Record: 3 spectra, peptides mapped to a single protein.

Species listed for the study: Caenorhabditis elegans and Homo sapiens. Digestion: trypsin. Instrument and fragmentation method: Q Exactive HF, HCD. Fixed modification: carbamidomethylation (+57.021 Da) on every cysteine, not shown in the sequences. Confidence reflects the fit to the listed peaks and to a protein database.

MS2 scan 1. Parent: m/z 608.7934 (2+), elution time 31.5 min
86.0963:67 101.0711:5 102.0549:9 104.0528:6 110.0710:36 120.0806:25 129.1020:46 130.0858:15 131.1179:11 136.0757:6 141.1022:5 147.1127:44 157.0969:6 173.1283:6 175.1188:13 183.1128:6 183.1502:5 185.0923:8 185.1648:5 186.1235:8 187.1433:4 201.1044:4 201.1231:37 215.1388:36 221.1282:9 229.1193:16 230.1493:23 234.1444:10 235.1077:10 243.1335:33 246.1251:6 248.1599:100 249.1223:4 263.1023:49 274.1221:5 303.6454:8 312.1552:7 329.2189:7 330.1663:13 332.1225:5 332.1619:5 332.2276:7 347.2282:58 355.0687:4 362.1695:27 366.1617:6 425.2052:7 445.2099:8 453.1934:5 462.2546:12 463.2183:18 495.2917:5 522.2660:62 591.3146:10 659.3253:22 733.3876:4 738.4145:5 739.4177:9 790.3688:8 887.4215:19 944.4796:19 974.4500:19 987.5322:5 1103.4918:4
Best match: IESPMHPYSR (0.99)
Ion assignments: 86.10: L/I immonium, 102.05: E immonium, 104.05: M immonium, 110.07: H immonium, 136.08: Y immonium, 175.12: y1, 215.14: a2, 243.13: b2, 312.16: b3-H2O, 330.17: b3, 366.16: int. PMH, 453.19: int. SPMH, 522.27: y4, 659.33: y5, 790.37: y6, 887.42: y7, 974.45: y8, 1103.49: y9

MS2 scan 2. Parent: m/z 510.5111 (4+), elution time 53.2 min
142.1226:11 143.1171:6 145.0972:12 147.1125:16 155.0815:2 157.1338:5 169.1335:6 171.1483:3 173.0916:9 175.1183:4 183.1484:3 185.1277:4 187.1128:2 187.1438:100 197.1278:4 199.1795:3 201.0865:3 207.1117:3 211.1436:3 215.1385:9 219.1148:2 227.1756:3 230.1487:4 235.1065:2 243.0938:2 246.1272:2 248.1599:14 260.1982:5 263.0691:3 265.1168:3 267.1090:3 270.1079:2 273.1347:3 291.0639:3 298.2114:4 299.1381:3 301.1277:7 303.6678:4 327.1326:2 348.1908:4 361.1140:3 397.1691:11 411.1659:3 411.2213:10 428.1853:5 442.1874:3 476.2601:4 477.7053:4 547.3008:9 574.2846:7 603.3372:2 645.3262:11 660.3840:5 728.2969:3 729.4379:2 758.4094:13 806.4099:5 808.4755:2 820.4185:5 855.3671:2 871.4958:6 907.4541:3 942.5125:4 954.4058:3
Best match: TITAYHESGHAIIAYYTK (0.99)
Ion assignments: 145.10: int. TA-CO, 147.11: y1, 155.08: int. TA-H2O, 157.13: int. AI-CO, 173.09: int. TA, 185.13: int. AI, 187.14: a2, 197.13: b2-H2O, 199.18: int. II-CO, 207.11: int. AY-CO, 215.14: b2, 227.18: int. II, 230.15: y2-H2O, 235.11: int. AY, 248.16: y2, 265.12: int. YT, 267.11: int. HE, 273.13: int. YH-CO, 298.21: int. AII, 299.14: int. YY-CO, 301.13: int. YH, 327.13: int. YY, 348.19: int. IAY, 411.22: y3, 574.28: y4, 645.33: y5, 758.41: y6, 871.50: y7, 942.51: y8

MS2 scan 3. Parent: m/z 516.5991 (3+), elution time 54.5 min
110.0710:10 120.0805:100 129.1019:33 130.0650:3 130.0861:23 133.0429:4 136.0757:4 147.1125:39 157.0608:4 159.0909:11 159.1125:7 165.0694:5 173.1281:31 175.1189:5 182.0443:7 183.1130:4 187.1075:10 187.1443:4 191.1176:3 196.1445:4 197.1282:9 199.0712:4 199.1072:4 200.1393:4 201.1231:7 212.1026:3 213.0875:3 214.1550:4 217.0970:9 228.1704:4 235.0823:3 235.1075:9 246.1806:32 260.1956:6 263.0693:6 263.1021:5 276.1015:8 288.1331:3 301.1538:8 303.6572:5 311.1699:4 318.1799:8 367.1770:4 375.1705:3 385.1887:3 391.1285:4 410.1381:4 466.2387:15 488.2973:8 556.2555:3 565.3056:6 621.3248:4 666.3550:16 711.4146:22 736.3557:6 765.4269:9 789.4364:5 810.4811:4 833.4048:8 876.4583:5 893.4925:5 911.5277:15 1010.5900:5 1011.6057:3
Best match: FDM[Oxidation]QVTVPRPDVK (0.99)
Ion assignments: 120.08: F immonium, 129.10: y1-H2O, 130.09: y1-NH3, 147.11: y1, 173.13: int. VT-CO, 183.11: int. VT-H2O, 197.13: int. VP, 201.12: int. VT, 213.09: int. PD, 228.17: y2-H2O, 235.11: a2, 246.18: y2, 263.07: int. DM[Oxidation], 263.10: b2, 276.10: int. M[Oxidation]Q, 375.17: int. M[Oxidation]QV, 391.13: int. DM[Oxidation]Q, 410.14: b3, 466.24: int. PRPD, 565.31: int. PRPDV, 711.41: y6, 810.48: y7, 911.53: y8, 1010.59: y9

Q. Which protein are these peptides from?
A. ATP-dependent zinc metalloprotease YME1L1 (YME1L1, Q96TA2, Homo sapiens).

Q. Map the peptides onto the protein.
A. IESPMHPYSR (448-457), FDMQVTVPRPDVK (498-510), TITAYHESGHAIIAYYTK (594-611).

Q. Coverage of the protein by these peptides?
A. They cover 41 of 773 residues (5%).